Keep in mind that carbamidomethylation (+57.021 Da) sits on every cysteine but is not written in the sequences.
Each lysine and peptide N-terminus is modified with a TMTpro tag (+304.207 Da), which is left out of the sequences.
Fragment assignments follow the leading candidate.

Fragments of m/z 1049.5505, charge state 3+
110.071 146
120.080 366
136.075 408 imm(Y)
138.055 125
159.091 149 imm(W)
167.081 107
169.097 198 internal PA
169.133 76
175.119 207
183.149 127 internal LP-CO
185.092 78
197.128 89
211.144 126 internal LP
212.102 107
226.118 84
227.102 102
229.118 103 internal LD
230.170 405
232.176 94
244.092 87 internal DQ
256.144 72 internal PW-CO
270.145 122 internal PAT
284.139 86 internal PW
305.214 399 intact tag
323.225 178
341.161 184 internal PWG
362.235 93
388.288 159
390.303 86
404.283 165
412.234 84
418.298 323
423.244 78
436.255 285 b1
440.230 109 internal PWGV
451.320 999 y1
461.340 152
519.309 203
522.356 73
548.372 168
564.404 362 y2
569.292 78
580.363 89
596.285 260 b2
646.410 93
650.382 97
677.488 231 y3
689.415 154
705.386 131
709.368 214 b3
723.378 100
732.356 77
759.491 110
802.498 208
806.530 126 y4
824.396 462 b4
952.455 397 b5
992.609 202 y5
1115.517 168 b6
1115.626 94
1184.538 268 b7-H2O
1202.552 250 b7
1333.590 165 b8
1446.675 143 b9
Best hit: MCLDQYSMLPATPWGVWEIIK - confident, 99%
Chemical formula: C133[13C]14H226N28[15N]4O37S3
Calculated monoisotopic mass: 3145.6300 Da
Mass error: -0.1 ppm
Explained intensity: 57%
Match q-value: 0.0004
Source protein: Bifunctional methylenetetrahydrofolate dehydrogenase/cyclohydrolase, mitochondrial (Mthfd2, P18155)
Position in protein: 165-185
Species: Mus musculus
Order not fixed by the main ion series: P10-V16

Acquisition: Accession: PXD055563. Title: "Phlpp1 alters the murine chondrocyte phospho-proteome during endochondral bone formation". Organism of origin: Mus musculus. Experimental condition: material: chondrocytes; extract: total protein (unenriched); fraction: 07. Peptides were generated by digestion with trypsin. Instrument of acquisition: Orbitrap Fusion Lumos.